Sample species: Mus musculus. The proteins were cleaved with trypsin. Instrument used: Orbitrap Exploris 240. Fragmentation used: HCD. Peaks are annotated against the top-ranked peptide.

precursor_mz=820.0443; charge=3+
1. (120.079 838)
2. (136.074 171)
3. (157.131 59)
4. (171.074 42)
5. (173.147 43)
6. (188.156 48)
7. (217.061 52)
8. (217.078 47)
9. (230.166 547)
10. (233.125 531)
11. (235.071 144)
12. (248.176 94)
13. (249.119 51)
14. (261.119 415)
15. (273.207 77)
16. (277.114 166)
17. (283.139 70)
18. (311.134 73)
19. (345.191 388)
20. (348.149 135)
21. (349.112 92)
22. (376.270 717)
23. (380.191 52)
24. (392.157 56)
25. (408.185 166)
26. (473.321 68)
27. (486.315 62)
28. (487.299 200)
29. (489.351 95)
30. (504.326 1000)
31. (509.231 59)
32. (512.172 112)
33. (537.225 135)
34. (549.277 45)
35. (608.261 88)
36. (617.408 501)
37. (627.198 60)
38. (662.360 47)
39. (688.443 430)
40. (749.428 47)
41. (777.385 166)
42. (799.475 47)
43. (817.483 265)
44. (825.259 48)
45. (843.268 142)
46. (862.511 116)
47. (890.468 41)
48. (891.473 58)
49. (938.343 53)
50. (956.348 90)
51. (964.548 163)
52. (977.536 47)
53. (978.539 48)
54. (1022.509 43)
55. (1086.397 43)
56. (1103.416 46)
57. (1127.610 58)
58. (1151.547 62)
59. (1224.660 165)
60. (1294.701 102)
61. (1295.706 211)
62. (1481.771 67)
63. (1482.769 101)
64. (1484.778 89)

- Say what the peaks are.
  m/z 504.33: y2
m/z 120.08: Imm-F
m/z 376.27: y1
m/z 230.17: whole tag
m/z 233.13: int(PY-CO)
m/z 617.41: y3
m/z 688.44: y4
m/z 261.12: int(PY)
m/z 817.48: y5
m/z 487.30: y2-NH3
m/z 136.07: Imm-Y
m/z 277.11: int(FE)
m/z 408.19: int(PYF)
m/z 1224.66: y8
m/z 964.55: y6
m/z 235.07: b2
m/z 843.27: b7
m/z 537.23: int(PYFE)
m/z 348.15: int(FEA)
m/z 512.17: b4
m/z 349.11: b3
m/z 956.35: b8
m/z 608.26: int(PYFEA)
m/z 311.13: int(YF)
m/z 283.14: int(YF-CO)
m/z 486.32: y2-H2O
m/z 627.20: b5
m/z 1127.61: y7
m/z 392.16: int(MPY)
m/z 938.34: b8-H2O
m/z 217.06: b2-H2O
m/z 249.12: int(FE-CO)
m/z 825.26: b7-H2O
m/z 217.08: int(DT)
m/z 799.48: y5-H2O
m/z 1103.42: b9
m/z 1086.40: b9-NH3
m/z 171.07: b2-CH4SO

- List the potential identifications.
  M(+15.99)SNYDTDLFMPYFEAIQK(+229.16)
Confidence in the match: firm
Next best: -

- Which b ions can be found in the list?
  b2, b3, b4, b5, b7, b8 and b9.

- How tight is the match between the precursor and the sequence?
  The calculated m/z is 820.0551, so the error is -13.2 ppm.

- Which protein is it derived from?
  Alanine--tRNA ligase, cytoplasmic (Aars1, Q8BGQ7), residues 255 to 272.

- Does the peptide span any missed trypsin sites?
  No missed sites.